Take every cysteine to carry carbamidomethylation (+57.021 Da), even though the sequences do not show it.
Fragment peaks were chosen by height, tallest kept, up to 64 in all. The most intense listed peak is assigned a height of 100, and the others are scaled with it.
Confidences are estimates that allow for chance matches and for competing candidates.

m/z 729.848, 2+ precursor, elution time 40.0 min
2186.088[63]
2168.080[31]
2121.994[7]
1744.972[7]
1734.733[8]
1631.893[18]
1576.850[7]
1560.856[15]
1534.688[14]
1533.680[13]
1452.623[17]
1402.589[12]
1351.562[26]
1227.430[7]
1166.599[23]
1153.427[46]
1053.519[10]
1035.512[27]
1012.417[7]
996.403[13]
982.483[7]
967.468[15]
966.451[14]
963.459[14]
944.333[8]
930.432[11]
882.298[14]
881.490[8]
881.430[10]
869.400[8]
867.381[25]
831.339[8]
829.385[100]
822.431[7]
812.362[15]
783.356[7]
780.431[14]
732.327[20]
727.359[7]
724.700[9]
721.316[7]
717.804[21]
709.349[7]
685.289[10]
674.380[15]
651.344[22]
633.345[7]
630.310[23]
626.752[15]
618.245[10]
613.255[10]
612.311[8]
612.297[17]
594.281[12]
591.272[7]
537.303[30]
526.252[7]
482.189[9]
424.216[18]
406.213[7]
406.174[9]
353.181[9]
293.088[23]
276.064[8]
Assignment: IQGTETPPGTAINC (very high, 99%)
Explained intensity: 38%; Bond coverage: 7 of 13; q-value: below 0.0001; Neutral mass: 1457.681 Da; Order not shown by the fragments: I1-E5, P8-G9, N13-C14
Peak annotations:
mz,ion
276.064,y2-NH3
293.088,y2
353.181,internal TPPG
406.174,y3
424.216,internal PPGTA
537.303,internal PPGTAI
612.297,b6-H2O
618.245,y6-NH3
630.310,b6
709.349,b7-H2O
727.359,b7
732.327,y7
812.362,y8-NH3
829.385,y8
881.430,b9
930.432,y9
982.483,b10
1035.512,b11-H2O
1053.519,b11
1166.599,b12

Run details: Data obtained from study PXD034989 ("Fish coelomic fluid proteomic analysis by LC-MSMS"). Digestion: trypsin. MS instrument: timsTOF Pro.